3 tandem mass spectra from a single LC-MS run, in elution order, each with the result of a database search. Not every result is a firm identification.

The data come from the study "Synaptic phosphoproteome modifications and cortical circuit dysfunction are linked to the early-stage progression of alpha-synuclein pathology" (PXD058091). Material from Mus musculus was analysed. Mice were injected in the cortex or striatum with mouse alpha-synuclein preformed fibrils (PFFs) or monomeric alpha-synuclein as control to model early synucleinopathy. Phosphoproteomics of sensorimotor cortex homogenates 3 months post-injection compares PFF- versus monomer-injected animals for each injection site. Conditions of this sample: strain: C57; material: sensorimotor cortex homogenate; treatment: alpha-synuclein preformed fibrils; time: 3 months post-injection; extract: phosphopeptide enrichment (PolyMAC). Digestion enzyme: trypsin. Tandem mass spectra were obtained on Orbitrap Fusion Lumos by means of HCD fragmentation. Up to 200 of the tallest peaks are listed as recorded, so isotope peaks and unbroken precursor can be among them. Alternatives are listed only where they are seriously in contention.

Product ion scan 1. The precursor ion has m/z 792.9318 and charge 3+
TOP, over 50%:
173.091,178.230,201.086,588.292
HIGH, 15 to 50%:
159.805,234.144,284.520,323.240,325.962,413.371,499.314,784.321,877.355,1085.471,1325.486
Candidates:
* AEEEGGS(+79.97)EEEGS(+79.97)DRS(+79.97)PQESK [low]
Assigned peaks:
mz,ion
173.091,a2
201.086,b2
234.144,y2
588.292,y5

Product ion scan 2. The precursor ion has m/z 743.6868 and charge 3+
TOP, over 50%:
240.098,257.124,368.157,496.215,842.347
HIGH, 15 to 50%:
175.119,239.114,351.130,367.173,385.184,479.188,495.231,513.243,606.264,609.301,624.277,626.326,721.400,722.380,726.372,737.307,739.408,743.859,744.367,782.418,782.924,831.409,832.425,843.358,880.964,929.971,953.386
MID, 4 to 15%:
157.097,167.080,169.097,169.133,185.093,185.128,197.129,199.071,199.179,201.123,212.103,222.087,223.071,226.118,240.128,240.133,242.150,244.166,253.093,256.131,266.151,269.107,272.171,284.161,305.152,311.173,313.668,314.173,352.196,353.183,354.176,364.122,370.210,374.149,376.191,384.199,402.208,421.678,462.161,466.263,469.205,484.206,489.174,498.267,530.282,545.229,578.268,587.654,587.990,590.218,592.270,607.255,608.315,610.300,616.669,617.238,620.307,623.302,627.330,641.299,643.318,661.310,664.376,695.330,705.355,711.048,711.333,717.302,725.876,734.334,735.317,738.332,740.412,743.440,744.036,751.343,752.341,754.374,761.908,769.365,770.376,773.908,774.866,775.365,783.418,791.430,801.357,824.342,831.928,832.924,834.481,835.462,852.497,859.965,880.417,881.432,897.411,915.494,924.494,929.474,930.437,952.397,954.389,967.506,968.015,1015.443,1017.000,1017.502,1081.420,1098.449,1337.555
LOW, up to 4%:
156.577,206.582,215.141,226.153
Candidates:
* QQQQQQQQQQQQEAWLSS [medium]
Assigned peaks:
mz,ion
239.114,b2-H2O
240.098,b2-NH3
257.124,b2
367.173,b3-H2O
368.157,b3-NH3
385.184,b3
495.231,b4-H2O
496.215,b4-NH3
513.243,b4
624.277,b5-NH3
641.299,b5
751.343,b6-H2O
752.341,b6-NH3
769.365,b6
897.411,b7
930.437,y8-H2O

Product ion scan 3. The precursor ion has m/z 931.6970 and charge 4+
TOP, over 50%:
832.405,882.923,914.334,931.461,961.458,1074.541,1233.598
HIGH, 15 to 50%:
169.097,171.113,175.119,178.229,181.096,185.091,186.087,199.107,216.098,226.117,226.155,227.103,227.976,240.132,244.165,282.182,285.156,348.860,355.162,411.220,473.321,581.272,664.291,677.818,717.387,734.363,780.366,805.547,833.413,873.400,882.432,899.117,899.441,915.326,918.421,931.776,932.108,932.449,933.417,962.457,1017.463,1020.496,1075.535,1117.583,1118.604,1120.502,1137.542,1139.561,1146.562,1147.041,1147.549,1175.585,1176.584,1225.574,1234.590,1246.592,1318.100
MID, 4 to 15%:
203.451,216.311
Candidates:
* ANVVTS(+79.97)PKENIPTPALESTESSNTTIEDEDVKAR via the M+1 peak [medium]
* ANVVT(+79.97)SPKENIPTPALESTESSNTTIEDEDVKAR via the M+1 peak [very low]
Same sequence; the site is what is uncertain.
Assigned peaks under the best match:
mz,ion
175.119,y1
186.087,b2
282.182,int. PAL
285.156,b3
411.220,int. PALE
473.321,y4
717.387,y6
832.405,y7
833.413,y7 13C
961.458,y8
962.457,y8 13C
1074.541,y9
1075.535,y9 13C
1120.502,b10
1137.542,y21-H2O++
1175.585,y10
1176.584,y10 13C
1233.598,b11